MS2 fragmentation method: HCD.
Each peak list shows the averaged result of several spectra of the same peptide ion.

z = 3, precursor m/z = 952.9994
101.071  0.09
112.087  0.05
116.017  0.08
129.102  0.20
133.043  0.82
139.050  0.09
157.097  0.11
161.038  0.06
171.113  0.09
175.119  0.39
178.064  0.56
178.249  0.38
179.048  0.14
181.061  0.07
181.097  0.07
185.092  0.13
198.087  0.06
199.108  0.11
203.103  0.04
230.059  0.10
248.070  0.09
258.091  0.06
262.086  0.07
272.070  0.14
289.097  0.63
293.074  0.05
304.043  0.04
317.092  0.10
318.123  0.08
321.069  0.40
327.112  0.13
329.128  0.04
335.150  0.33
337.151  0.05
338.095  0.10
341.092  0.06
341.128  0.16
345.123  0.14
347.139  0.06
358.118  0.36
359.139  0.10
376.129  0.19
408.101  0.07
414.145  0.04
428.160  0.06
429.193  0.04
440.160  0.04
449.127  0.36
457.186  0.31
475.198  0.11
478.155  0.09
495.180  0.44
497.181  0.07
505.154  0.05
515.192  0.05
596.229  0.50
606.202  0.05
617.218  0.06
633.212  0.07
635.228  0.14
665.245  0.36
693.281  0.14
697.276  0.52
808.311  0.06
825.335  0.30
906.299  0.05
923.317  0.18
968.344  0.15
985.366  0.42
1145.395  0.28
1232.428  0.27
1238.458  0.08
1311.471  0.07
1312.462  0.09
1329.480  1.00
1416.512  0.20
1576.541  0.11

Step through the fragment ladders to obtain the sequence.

For the precursor at m/z 952.9994 in charge state 3+, the neutral mass is 2855.976 Da.

y-ion series, C-terminus onward, starting at 19.018 (water plus a proton):
y1 175.119: +156.101 = R
y? 335.150: +160.031 = possibly C + G (order not shown)
y? 495.180: +160.030 = possibly C + G (order not shown)
y? 596.229: +101.049 = T
y? 697.276: +101.047 = T
y? 825.335: +128.059 = Q
y? 985.366: +160.031 = possibly C + G (order not shown)
y? 1145.395: +160.029 = possibly C + G (order not shown)
y? 1232.428: +87.033 = S
y? 1329.480: +97.052 = P
y? 1416.512: +87.032 = S
y? 1576.541: +160.029 = possibly C + G (order not shown)
The gap from the last y ion to the whole peptide (MH+) is 1280.44, which corresponds to a gap that this step does not resolve

Take a proton (1.007) as the start and read the b series from the N-terminus:
b? 289.097: +288.090 = a gap that this step does not resolve
b? 376.129: +87.032 = S
b? 475.198: +99.069 = V
b? 635.228: +160.030 = possibly C + G (order not shown)
b? 923.317: +288.089 = a gap that this step does not resolve

b 923.317 plus y 1576.541 differs from the neutral mass plus two protons by 358.13 = a gap that this step does not resolve

These singly charged ions give only part of the sequence: (288.090 Da)SV(160.030 Da)(288.089 Da)(358.13 Da)(160.029 Da)SPS(160.029 Da)(160.031 Da)QTT(160.030 Da)(160.031 Da)R.

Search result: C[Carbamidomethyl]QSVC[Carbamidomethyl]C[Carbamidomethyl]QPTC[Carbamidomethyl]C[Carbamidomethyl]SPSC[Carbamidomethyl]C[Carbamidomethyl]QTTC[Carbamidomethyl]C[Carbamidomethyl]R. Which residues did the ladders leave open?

The gap of 288.090 is C[Carbamidomethyl]Q, calculated 288.089.
The gap of 160.030 is C[Carbamidomethyl], calculated 160.031.
The gap of 288.089 is C[Carbamidomethyl]Q, calculated 288.089.
The gap of 358.13 is PTC[Carbamidomethyl], calculated 358.131.
The gap of 160.029 is C[Carbamidomethyl], calculated 160.031.
The gap of 160.029 is C[Carbamidomethyl], calculated 160.031.
The gap of 160.031 is C[Carbamidomethyl], calculated 160.031.
The gap of 160.030 is C[Carbamidomethyl], calculated 160.031.
The gap of 160.031 is C[Carbamidomethyl], calculated 160.031.
The peptide's calculated mass is 2855.976 Da.

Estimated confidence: 0.99
Assigned peaks:
y1: 175.119
y2: 335.150
y3: 495.180
y4: 596.229
y5: 697.276
y6: 825.335
y7: 985.366
y8: 1145.395
y9: 1232.428
y10: 1329.480
y10^2: 665.245
y11: 1416.512
y12: 1576.541
b2: 289.097
b3: 376.129
b4: 475.198
b5: 635.228
b7: 923.317
y2-17: 318.123
y3-17: 478.155
y6-17: 808.311
y7-17: 968.344
y10-18: 1311.471
y10-17: 1312.462
b2-17: 272.070
b3-18: 358.118
b4-18: 457.186
b5-18: 617.218
b7-17: 906.299
a1: 133.043
int SP-28: 157.097
int PT-28: 171.113
int PT-18: 181.097
int SP: 185.092
int PT: 199.108
int TT: 203.103
int C[Carbamidomethyl]S-18: 230.059
int C[Carbamidomethyl]S: 248.070
int TC[Carbamidomethyl]: 262.086
int C[Carbamidomethyl]C[Carbamidomethyl]-28: 293.074
int C[Carbamidomethyl]C[Carbamidomethyl]: 321.069
int C[Carbamidomethyl]SP-18: 327.112
int SVC[Carbamidomethyl]-18: 329.128
int PTC[Carbamidomethyl]-18: 341.128
int C[Carbamidomethyl]SP: 345.123
int SVC[Carbamidomethyl]: 347.139
int PTC[Carbamidomethyl]: 359.139
int C[Carbamidomethyl]C[Carbamidomethyl]S: 408.101
int C[Carbamidomethyl]C[Carbamidomethyl]Q: 449.127
int C[Carbamidomethyl]C[Carbamidomethyl]SP: 505.154
int PTC[Carbamidomethyl]C[Carbamidomethyl]S: 606.202
int PSC[Carbamidomethyl]C[Carbamidomethyl]Q: 633.212
imm. Q: 101.071
imm. R-17: 112.087